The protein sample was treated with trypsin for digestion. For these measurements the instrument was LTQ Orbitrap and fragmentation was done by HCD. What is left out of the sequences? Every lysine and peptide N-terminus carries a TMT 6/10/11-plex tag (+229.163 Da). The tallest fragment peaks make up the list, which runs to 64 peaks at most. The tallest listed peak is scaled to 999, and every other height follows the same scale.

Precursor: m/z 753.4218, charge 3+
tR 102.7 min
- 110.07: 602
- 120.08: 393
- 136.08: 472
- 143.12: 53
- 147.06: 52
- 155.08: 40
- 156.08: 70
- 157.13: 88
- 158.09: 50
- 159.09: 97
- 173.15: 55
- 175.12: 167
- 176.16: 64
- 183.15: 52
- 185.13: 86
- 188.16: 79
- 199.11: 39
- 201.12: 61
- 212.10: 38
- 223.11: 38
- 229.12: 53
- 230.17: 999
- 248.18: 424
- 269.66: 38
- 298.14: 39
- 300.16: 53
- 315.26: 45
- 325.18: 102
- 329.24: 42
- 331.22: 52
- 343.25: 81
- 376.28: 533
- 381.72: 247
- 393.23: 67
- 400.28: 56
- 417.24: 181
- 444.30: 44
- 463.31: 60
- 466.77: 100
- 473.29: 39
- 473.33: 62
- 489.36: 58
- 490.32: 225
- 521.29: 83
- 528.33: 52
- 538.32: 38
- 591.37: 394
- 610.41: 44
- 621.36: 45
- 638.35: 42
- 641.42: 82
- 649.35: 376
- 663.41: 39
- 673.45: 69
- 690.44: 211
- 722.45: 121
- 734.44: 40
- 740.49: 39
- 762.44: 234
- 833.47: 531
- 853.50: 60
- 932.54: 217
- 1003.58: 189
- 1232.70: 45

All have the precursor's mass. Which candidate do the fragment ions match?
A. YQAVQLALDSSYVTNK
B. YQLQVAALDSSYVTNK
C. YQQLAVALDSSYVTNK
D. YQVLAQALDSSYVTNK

C = YQQLAVALDSSYVTNK.

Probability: 99%
Ions assigned:
cleaved tag 230.17
y1 376.28
b5 833.47
imm Y 136.08
y3 591.37
b3 649.35
b4 762.44
y2 490.32
b6 932.54
y4 690.44
b7 1003.58
int LA-CO 157.13
int LA 185.13
b2 521.29
b1 393.23
int VT 201.12
y5 853.50
int LD 229.12
int ALD 300.16
a3 621.36
a4 734.44
y2-NH3 473.29